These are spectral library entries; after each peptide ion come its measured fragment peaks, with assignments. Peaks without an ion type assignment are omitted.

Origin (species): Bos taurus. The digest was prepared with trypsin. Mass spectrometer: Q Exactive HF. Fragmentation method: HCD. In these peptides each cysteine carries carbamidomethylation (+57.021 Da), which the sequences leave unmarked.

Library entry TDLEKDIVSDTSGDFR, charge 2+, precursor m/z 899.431
175.119/165 (y1+)
189.087/55 (a2+)
215.139/87 (int(LE-CO))
217.082/314 (b2+)
240.134/216 (int(EK-H2O))
243.134/143 (int(LE))
244.129/54 (int(KD))
258.143/99 (int(EK))
322.187/855 (y2+)
330.166/280 (b3+)
459.207/186 (b4+)
486.255/99 (int(DLEK))
670.324/216 (y12++)
682.313/398 (y6+)
684.318/134 (b6-H2O+)
702.328/523 (b6+)
734.839/65 (y13++)
787.419/77 (a7+)
791.386/144 (y14++)
797.340/185 (y7+)
815.411/242 (b7+)
884.372/839 (y8+)
890.428/123 (prec-H2O++)
914.472/108 (b8+)
983.440/999 (y9+)
1096.523/523 (y10+)
1211.552/987 (y11+)
1339.644/414 (y12+)
1468.702/149 (y13+)
1476.668/117 (b14+)
Confidence: very high